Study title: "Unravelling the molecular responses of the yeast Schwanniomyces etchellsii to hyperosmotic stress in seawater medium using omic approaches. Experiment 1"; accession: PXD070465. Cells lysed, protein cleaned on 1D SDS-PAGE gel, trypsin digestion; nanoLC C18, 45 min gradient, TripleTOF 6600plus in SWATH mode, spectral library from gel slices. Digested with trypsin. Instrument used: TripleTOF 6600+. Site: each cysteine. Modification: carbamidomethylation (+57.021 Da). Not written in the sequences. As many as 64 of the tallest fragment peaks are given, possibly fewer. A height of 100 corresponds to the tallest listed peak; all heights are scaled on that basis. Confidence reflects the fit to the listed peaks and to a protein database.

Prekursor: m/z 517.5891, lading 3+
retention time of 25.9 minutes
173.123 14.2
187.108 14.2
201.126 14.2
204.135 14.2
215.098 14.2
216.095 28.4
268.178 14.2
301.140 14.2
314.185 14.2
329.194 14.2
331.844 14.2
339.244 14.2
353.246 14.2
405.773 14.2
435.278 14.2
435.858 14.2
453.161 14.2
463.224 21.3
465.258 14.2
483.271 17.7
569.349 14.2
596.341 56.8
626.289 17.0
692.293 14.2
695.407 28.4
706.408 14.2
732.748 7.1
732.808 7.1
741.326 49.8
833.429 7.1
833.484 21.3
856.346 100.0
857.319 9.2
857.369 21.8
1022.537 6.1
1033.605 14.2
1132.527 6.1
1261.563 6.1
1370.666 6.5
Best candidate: SQLPGIVDDYMQGK
P(correct): 99%
Theoretical neutral mass: 1549.7446 Da
Backbone bonds with an ion: 7 of 13
Neutral mass: 1549.745 Da
Order not shown by the fragments: S1-Q2, L3-I6, M11-Q12, G13-K14
Fragment assignments: y2-17 = 187.108, y2 = 204.135, b2 = 216.095, y4 = 463.224, b6 = 596.341, y5 = 626.289, b7 = 695.407, y6 = 741.326, y7 = 856.346